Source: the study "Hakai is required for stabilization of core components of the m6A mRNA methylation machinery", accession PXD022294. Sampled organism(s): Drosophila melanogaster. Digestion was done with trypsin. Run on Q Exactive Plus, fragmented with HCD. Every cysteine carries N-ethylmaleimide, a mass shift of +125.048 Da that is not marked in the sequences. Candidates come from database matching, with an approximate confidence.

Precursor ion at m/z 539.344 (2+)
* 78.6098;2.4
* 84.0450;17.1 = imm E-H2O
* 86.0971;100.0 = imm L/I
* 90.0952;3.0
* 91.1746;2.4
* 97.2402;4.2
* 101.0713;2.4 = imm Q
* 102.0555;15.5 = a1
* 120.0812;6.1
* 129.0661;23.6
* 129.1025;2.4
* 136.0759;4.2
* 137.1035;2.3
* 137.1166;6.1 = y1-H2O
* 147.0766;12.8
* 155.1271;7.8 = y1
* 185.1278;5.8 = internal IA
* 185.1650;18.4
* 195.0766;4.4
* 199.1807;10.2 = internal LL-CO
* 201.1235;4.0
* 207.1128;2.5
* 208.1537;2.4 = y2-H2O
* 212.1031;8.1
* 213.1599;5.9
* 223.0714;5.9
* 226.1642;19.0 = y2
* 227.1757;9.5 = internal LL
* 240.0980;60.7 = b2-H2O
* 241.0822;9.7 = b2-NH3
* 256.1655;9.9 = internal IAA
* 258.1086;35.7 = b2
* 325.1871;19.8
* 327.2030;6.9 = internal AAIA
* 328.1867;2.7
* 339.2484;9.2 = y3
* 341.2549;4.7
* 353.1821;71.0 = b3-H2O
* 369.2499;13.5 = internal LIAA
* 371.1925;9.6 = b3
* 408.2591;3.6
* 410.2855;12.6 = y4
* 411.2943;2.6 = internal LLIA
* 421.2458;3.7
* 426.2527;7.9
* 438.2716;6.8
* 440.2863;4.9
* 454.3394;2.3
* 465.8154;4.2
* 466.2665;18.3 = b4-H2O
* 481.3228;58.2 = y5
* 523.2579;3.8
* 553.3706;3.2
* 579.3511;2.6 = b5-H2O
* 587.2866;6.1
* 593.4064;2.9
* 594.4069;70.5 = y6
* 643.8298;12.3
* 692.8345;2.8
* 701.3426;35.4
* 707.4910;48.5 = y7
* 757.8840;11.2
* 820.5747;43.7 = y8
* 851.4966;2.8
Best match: EQLLIAAIAK(+8) [0.99]
Modified residues: a heavy SILAC label on K10 | Formula: C43[13C]6H88N10[15N]2O14 | Calculated mass: 1076.6685 Da | Matched intensity: 73% | Backbone bonds with an ion: 8 of 9 | From protein: T-complex protein 1 subunit eta (CCT7, Q9VHL2) | Precursor neutral mass: 1076.673 Da | Order taken from the database: E1-Q2